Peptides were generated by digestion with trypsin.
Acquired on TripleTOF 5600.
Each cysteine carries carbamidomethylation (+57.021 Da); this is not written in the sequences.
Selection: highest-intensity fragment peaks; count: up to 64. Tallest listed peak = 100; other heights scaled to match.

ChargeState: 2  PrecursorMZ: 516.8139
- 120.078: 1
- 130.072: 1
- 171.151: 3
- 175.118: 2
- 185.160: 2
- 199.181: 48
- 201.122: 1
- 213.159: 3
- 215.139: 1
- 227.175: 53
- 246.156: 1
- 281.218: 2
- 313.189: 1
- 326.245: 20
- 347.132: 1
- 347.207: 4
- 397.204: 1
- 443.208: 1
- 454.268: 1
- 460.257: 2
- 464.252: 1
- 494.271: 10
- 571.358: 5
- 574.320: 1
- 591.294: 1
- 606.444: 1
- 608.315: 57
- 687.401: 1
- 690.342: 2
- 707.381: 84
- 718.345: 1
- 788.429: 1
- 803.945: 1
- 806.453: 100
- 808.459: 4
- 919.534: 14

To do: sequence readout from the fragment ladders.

The precursor's neutral mass is 1031.613 Da, given m/z 516.8139 and charge 2+.

y-ion ladder, read starting at the C-terminus, from H2O plus a proton (19.018):
y1 175.118: +156.100 = R
y2 246.156: +71.038 = A
y3 347.207: +101.051 = T
y4 494.271: +147.064 = F
y5 608.315: +114.044 = N
y6 707.381: +99.066 = V
y7 806.453: +99.072 = V
y8 919.534: +113.081 = L/I
From the last y ion to the whole peptide (MH+): 113.09 = L/I

b series, N-terminal end first, starting from the mass of a proton (1.007):
b2 227.175: +226.168 = tentatively L/I + L/I
b3 326.245: +99.070 = V

Answer: the peptide is LLVVNFTAR, with calculated mass 1031.613 Da. Telling L from I takes more than these masses.

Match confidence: 0.99
Peak labels: F immonium = 120.08 | y1 = 175.12 | a2 = 199.18 | internal LV = 213.16 | b2 = 227.18 | y2 = 246.16 | internal VVN = 313.19 | b3 = 326.25 | y3 = 347.21 | internal VVNF = 460.26 | y4 = 494.27 | y5-17 = 591.29 | y5 = 608.32 | y6 = 707.38 | y7-18 = 788.43 | y7 = 806.45 | y8 = 919.53